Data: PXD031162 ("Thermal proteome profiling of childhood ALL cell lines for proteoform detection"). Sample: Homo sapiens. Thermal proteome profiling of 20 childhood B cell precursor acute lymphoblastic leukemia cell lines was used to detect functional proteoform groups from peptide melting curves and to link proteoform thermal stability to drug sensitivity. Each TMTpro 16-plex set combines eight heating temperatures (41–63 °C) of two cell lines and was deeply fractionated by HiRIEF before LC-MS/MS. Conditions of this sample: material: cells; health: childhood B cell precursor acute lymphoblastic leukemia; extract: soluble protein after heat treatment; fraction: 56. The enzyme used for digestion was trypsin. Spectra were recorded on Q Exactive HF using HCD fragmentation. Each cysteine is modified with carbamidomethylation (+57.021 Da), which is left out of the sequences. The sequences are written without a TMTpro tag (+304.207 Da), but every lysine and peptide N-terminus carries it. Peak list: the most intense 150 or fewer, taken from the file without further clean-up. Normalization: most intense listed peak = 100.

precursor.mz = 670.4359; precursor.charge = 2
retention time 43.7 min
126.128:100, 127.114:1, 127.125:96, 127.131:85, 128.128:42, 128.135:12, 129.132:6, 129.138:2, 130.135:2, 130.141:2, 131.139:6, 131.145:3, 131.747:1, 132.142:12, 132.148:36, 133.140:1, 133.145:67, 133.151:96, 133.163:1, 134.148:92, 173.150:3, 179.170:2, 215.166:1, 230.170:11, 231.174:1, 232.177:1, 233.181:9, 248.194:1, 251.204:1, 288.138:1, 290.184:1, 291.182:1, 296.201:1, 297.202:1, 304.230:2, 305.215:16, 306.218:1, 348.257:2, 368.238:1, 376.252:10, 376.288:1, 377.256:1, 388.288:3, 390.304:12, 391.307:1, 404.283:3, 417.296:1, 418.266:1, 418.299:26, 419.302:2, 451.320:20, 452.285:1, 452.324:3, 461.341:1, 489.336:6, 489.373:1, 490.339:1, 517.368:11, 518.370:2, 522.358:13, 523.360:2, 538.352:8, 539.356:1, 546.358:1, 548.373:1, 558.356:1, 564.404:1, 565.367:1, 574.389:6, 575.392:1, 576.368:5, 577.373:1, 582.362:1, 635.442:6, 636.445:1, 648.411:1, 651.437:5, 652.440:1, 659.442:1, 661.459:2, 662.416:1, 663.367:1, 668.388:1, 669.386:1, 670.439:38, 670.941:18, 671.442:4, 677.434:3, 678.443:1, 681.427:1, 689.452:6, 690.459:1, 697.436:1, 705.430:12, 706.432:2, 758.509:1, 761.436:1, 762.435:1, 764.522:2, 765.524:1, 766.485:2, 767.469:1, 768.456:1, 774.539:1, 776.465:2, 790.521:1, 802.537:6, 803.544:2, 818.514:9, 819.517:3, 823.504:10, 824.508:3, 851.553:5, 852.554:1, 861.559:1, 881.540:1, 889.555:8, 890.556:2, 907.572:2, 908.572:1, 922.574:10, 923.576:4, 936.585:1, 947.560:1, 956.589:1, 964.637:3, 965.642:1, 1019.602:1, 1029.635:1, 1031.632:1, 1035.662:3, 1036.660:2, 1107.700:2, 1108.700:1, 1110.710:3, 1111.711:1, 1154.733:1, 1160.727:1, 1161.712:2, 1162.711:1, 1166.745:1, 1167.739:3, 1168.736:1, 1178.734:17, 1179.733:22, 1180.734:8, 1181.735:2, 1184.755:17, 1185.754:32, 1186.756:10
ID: IVGMIAK - 0.99
Modified residues: only the fixed ones; Formula: C49[13C]14H112N10[15N]4O14S; Calculated mass: 1338.8554 Da; Precursor error: +1.4 ppm; Matched intensity: 77%; Protein: AP-3 complex subunit beta-1 (AP3B1, O00203); Location: 66-72; Neutral mass: 1338.857 Da; Residues whose order the peaks leave open: none
Assigned peaks:
451.320	y1 +K
522.358	y2 +A
635.442	y3 +I
766.485	y4 +M
823.504	y5 +G
922.574	y6 +V
418.299	b1 +I
517.368	b2 +V
574.389	b3 +G
705.430	b4 +M
818.514	b5 +I
889.555	b6 +A
390.304	a1
489.373	a2
677.434	a4
790.521	a5
861.559	a6
670.439	precursor^2+
288.138	internal VGM
305.215	intact tag
126.128	reporter
127.125	reporter
127.131	reporter
128.128	reporter
128.135	reporter
129.132	reporter
129.138	reporter
130.135	reporter
130.141	reporter
131.139	reporter
131.145	reporter
132.142	reporter
132.148	reporter
133.140	reporter
133.145	reporter
133.151	reporter
134.148	reporter
306.218	intact tag 13C
391.307	a1 13C
419.302	b1 13C
452.324	y1 13C
518.370	b2 13C
523.360	y2 13C
575.392	b3 13C
636.445	y3 13C
670.941	precursor^2+ 13C
671.442	precursor^2+ 13C2
678.443	a4 13C
706.432	b4 13C
819.517	b5 13C
824.508	y5 13C
890.556	b6 13C
923.576	y6 13C